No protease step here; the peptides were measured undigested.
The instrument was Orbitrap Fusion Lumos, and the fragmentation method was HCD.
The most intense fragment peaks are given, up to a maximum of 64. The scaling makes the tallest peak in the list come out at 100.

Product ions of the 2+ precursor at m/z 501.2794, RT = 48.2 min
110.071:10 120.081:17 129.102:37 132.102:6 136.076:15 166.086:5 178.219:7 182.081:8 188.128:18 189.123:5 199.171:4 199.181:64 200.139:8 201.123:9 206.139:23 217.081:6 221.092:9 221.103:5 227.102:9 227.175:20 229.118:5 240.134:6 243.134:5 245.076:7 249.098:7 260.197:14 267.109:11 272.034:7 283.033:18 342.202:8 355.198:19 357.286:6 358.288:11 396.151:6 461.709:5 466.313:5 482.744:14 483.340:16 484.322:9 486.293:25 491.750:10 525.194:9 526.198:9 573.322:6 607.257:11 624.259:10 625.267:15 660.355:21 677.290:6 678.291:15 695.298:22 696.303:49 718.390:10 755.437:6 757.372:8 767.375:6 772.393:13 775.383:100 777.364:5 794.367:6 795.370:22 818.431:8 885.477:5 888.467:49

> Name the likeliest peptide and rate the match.
ILDSSPEKL 99%

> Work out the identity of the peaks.
  132.102 y1
  199.181 a2
  227.175 b2
  260.197 y2
  342.202 b3
  355.198 internal PEK
  486.293 y4
  573.322 y5
  660.355 y6
  757.372 y7-H2O
  775.383 y7
  888.467 y8

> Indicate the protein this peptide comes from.
SH2 domain-containing protein 3C (SH2D3C, Q8N5H7), residues 192 to 200.

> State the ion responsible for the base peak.
m/z 775.383 is identified as y7, representing the last 7 residues (DSSPEKL), charge 1+.